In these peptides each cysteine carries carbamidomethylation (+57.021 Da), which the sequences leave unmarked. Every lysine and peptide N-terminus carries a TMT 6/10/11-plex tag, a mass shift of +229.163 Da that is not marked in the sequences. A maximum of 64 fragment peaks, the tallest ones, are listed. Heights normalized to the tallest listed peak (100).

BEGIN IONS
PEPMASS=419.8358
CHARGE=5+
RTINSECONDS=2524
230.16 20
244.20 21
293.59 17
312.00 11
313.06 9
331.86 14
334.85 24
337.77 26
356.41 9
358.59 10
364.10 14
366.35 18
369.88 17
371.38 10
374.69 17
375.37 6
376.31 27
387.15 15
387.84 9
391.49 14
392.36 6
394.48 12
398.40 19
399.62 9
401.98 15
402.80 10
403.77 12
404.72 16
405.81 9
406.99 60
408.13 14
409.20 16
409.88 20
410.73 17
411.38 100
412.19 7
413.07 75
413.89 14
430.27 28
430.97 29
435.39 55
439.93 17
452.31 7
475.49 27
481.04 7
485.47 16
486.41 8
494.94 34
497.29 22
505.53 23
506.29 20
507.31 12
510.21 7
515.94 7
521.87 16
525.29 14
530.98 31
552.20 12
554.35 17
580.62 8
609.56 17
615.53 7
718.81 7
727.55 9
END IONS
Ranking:
* SKGQENDHVHEK	0.99
Formula: C81[13C]12H150N23[15N]3O28 | Precursor error: -0.0 ppm | Explained intensity: 21% | Bonds covered: 8 of 11 | Organism: Homo sapiens
Peaks accounted for: y1 376.31; y6++ 497.29; y7++ 554.35; y8+++ 413.07; b3++ 366.35; b5++ 494.94; b7++ 609.56; b9++ 727.55; b10+++ 530.98

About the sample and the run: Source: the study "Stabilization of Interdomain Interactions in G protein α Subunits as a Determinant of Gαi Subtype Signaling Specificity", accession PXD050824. organism=Homo sapiens. For digestion, trypsin was used. Note that the data were acquired on Orbitrap Fusion with CID fragmentation. Fragment m/z values are accurate only to about 0.5.